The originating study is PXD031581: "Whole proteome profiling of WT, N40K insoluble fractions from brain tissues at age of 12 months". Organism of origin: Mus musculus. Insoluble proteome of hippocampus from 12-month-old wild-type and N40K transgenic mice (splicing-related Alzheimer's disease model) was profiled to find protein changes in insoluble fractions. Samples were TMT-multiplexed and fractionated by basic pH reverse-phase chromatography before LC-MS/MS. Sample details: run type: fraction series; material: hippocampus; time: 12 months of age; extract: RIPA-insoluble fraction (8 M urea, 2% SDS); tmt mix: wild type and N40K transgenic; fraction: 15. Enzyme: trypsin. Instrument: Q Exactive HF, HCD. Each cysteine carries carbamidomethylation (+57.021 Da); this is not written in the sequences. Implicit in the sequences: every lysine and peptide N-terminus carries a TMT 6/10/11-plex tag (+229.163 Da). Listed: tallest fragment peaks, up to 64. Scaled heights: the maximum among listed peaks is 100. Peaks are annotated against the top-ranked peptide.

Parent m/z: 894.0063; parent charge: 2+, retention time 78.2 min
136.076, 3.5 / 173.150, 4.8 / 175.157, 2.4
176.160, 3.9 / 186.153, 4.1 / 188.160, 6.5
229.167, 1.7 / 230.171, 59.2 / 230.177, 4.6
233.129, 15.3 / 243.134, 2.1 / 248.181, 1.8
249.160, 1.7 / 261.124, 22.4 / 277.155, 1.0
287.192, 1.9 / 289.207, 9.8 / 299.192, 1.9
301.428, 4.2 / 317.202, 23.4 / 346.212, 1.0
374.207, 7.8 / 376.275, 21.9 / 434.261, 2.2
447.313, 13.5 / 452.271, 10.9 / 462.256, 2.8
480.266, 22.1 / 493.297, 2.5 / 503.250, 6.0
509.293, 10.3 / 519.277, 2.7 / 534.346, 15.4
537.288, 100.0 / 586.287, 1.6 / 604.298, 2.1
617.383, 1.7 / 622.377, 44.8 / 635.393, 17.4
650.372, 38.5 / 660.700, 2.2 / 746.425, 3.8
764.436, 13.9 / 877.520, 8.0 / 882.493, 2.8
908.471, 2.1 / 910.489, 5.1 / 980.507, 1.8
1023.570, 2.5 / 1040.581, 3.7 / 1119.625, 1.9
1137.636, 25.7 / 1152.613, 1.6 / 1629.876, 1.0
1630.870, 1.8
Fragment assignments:
376.275,y1 +K
447.313,y2 +A
534.346,y3 +S
635.393,y4 +T
764.436,y5 +E
877.520,y6 +I
1040.581,y7 +Y
1137.636,y8 +P
317.202,b1 +S
480.266,b2 +Y
537.288,b3 +G
650.372,b4 +I
910.489,b6 +PY
1023.570,b7 +I
1152.613,b8 +E
617.383,y4-H2O
746.425,y5-H2O
1119.625,y8-H2O
462.256,b2-H2O
519.277,b3-H2O
289.207,a1
452.271,a2
509.293,a3
622.377,a4
882.493,a6
233.129,int PY-CO
243.134,int IE
249.160,int YI-CO
261.124,int PY
277.155,int YI
374.207,int IPY
503.250,int PYIE
604.298,int PYIET
136.076,Y immonium
230.171,tag ion
Possible sequences:
* SYGIPYIETSAK - 0.99
Modified residues: only the fixed ones | Error: +3.5 ppm | Cleavages seen: 11 of 11 | Source protein: GTPase HRas (Hras, Q61411) | Protein's organism: Mus musculus | Stretches of unproven order: none